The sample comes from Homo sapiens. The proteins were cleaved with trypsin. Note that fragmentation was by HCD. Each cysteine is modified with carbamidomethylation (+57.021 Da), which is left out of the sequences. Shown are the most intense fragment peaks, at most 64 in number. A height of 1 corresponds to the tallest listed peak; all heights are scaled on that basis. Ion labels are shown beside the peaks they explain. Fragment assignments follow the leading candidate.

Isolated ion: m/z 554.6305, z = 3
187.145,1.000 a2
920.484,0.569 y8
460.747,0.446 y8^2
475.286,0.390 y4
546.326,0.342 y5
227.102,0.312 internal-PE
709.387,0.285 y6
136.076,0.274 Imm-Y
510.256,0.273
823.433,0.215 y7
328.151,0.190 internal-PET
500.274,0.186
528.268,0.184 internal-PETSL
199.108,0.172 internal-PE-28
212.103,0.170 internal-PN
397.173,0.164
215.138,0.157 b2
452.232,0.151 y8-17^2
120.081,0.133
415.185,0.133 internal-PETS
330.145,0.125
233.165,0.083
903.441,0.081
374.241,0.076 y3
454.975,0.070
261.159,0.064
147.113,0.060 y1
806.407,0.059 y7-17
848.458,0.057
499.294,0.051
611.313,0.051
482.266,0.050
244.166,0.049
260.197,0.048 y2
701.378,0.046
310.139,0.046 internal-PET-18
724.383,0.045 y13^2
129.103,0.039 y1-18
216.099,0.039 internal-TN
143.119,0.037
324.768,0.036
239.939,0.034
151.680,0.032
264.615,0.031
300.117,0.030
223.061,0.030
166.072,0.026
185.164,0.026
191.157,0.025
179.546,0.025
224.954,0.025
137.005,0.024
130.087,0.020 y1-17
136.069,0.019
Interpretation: TLPETSLPNYATNLK - 0.99
PTMs: none; Calculated monoisotopic mass: 1660.8672 Da; Precursor mass error: +1.5 ppm; Share of listed intensity explained: 74%; Organism: Homo sapiens; Neutral mass: 1660.870 Da